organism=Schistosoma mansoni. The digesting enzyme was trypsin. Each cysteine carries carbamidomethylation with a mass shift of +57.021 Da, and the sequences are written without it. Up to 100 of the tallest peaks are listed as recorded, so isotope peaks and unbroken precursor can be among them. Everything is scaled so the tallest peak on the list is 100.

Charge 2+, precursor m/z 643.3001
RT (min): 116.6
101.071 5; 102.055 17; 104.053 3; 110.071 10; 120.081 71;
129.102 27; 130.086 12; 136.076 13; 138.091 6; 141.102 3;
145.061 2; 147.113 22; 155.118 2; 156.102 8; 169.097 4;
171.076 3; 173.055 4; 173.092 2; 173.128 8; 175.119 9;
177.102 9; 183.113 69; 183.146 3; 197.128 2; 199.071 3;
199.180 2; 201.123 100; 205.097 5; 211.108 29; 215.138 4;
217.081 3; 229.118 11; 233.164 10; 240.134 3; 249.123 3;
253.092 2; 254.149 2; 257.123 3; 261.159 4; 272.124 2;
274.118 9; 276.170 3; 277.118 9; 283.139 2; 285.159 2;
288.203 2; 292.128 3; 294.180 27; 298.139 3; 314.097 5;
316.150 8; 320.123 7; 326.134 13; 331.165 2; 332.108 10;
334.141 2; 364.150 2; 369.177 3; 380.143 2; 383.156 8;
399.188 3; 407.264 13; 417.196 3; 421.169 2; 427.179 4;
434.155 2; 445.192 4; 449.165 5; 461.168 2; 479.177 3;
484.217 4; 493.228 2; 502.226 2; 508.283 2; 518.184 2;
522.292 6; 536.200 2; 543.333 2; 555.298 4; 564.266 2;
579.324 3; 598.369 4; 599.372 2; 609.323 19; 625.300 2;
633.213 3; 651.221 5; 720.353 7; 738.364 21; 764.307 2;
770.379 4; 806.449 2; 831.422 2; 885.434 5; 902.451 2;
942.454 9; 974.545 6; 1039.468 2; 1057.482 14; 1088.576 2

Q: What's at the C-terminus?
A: K, lysine.

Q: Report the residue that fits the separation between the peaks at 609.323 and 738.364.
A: With a residue mass of 129.043, glutamate (E) matches the gap of 129.041.

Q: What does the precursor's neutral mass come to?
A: Taking the proton mass 1.00728 off the m/z and then multiplying by 2 gives 1284.586 Da.

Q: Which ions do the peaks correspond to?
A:
147.113: y1
294.180: y2
407.264: y3
522.292: y4
609.323: y5
738.364: y6
885.434: y7
942.454: y8
1057.482: y9
229.118: b2
764.307: b7
129.102: y1-H2O
130.086: y1-NH3
276.170: y2-H2O
720.353: y6-H2O
1039.468: y9-H2O
211.108: b2-H2O
326.134: b3-H2O
383.156: b4-H2O
102.055: a1
201.123: a2
316.150: a3
145.061: int DG-CO
173.055: int DG
177.102: int GF-CO
199.071: int ES-H2O
205.097: int GF
217.081: int ES
233.164: int LF-CO
249.123: int FE-CO
261.159: int LF
272.124: int VDG
277.118: int FE
314.097: int ESD-H2O
320.123: int DGF
332.108: int ESD
334.141: int GFE
364.150: int FES
421.169: int GFES
445.192: int ESDL
449.165: int DGFE
479.177: int FESD
120.081: imm(F)

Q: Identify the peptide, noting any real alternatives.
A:
* EVDGFESDLFK	0.99

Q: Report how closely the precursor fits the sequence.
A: Calculated m/z: 643.3010; error: -1.4 ppm.

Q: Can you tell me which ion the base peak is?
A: Assignment for m/z 201.123: a2, i.e. the first 2 residues (EV), charge 1+, minus CO.